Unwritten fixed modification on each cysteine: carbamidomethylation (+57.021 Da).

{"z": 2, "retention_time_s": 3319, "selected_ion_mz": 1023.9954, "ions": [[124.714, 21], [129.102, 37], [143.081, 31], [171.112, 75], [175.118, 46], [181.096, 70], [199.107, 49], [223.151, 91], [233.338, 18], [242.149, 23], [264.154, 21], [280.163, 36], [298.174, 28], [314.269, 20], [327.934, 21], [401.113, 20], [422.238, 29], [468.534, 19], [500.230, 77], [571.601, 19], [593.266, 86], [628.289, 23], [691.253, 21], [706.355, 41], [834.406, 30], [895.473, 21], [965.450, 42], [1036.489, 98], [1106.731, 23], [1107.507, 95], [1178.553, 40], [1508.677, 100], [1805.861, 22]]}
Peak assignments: y5 593.266 | y6 706.355 | y7 834.406 | y8 965.450 | y9 1036.489 | y10 1107.507 | y11 1178.553 | y14 1508.677 | y17 1805.861 | b2 143.081 | b3 242.149 | y1-H2O 129.102 | b5-H2O 422.238 | internal AV 171.112 | internal PT-H2O 181.096 | internal PT 199.107 | internal VPT-H2O 280.163 | internal VPT 298.174 | internal PTVSD 500.230 | internal PTVSDQ 628.289
Best match: AAVPTVSDQAAAMQLSQCAK
Probability correct: 99%
Chemical formula: C84H143N25O30S2 | Precursor error: -5.5 ppm | Matched intensity: 74% | Bond coverage: 10 of 19 | Protein: Talin-2 (Tln2, Q71LX4) | Species: Mus musculus | Measured neutral mass: 2045.976 Da

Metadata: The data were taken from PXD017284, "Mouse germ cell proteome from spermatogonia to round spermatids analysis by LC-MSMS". The sample under study is from Mus musculus. Sample conditions: material: male germ cells; fraction: fraction 3. The peptides come from proteins digested with trypsin. Data were collected with HCD fragmentation on Q Exactive HF.